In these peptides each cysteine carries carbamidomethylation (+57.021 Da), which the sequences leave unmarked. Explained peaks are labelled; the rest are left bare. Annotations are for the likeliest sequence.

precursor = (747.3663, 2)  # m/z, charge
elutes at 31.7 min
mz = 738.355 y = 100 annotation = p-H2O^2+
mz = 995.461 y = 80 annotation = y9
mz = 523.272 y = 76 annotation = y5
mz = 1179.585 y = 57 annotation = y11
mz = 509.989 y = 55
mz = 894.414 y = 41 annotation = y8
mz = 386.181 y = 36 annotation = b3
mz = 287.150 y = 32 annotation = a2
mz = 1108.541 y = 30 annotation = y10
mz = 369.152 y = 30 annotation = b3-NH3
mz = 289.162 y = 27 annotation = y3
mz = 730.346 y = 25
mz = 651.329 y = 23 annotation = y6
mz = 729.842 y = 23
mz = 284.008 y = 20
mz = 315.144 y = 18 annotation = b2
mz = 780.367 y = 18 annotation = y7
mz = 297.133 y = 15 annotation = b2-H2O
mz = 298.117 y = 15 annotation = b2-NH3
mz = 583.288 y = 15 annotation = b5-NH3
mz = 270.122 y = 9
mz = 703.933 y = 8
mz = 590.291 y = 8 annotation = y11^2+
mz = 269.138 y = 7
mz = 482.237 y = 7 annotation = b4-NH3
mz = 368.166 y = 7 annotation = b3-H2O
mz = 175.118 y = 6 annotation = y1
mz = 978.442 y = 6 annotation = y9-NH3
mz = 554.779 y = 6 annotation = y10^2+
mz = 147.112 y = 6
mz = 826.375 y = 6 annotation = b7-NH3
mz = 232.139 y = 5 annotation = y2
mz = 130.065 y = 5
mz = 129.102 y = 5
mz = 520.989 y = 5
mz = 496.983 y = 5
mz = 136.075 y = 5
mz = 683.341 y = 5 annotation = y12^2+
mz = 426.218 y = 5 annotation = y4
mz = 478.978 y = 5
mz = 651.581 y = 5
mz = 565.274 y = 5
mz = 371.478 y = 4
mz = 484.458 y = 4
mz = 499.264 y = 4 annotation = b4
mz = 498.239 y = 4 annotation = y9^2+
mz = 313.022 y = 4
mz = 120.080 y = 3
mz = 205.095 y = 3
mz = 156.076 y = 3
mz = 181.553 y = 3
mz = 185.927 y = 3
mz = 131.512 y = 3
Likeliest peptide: QWALTNEQPHGGR
Reliability: high
Molecular formula: C64H96N22O20 | Error: +0.6 ppm | Bonds covered: 12 of 12 | Species: Homo sapiens | Order not shown by the fragments: none

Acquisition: The sample was sourced from Homo sapiens. Fragmentation: HCD.